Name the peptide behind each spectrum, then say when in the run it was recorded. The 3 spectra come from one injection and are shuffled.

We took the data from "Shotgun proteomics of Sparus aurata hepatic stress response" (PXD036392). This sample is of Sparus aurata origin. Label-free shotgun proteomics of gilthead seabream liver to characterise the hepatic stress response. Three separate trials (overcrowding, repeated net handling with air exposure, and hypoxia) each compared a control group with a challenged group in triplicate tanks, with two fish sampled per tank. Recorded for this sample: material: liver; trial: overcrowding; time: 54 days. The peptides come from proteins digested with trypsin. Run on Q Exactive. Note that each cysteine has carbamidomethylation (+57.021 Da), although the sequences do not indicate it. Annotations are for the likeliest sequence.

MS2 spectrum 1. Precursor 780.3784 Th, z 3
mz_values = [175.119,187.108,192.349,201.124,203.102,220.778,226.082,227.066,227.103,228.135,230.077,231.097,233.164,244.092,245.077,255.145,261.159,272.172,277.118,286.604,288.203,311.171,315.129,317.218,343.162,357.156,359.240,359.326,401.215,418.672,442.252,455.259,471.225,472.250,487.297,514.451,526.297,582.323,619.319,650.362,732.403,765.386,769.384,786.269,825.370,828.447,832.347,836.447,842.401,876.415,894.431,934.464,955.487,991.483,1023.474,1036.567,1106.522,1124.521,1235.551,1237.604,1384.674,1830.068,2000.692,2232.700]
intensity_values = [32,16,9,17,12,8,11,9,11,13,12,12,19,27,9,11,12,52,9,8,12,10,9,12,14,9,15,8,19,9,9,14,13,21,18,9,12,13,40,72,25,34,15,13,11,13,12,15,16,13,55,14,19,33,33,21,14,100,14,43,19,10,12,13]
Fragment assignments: 175.119: y1, 272.172: y2, 401.215: y3, 472.250: y4, 619.319: y5, 732.403: y6, 934.464: y8, 991.483: y9, 1235.551: y11, 201.124: b2, 828.447: b8, 255.145: y2-17, 311.171: b3-18, 582.323: b6-18
Rank 1: LSQATVDLFEDEGSDLFAEPR
Probability correct: 90%
Eluted at 141.3 min

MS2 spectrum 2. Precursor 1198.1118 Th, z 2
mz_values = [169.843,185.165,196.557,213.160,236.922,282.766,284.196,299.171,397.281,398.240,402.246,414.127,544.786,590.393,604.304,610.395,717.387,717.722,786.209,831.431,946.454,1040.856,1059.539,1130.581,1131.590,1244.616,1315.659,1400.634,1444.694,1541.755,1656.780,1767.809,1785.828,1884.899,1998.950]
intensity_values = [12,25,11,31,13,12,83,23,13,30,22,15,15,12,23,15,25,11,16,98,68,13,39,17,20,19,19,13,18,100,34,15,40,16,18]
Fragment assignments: 402.246: y3, 604.304: y5, 717.387: y6, 831.431: y7, 946.454: y8, 1059.539: y9, 1130.581: y10, 1244.616: y11, 1315.659: y12, 1444.694: y13, 1541.755: y14, 1656.780: y15, 1785.828: y16, 1884.899: y17, 1998.950: y18, 213.160: b2, 284.196: b3, 397.281: b4, 610.395: b6, 1767.809: y16-18, 185.165: a2, 299.171: internal AIN, 398.240: internal AINV, 1131.590: y10 M+1
Rank 1: VIAINVEDPEANALN[Deamidated]NISDVQR
Probability correct: 95%
Eluted at 112.7 min

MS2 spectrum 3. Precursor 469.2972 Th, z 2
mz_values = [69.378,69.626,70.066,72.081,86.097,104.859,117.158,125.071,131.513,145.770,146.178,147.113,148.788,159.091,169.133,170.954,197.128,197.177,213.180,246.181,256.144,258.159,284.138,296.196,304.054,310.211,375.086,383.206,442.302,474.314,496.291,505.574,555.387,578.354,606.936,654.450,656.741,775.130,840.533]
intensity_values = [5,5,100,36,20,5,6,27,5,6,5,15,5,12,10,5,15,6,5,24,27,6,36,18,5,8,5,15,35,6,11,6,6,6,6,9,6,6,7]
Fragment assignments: 147.113: y1, 246.181: y2, 442.302: y4, 555.387: y5, 654.450: y6, 840.533: y7, 284.138: b2, 383.206: b3, 496.291: b4, 256.144: a2, 169.133: internal PV-28, 197.128: internal PV, 296.196: internal PVV, 310.211: internal VLP, 70.066: Imm-P, 72.081: Imm-V, 86.097: Imm-L/I, 159.091: Imm-W
Rank 1: PWVLPVVK
Probability correct: 99%
Eluted at 100.1 min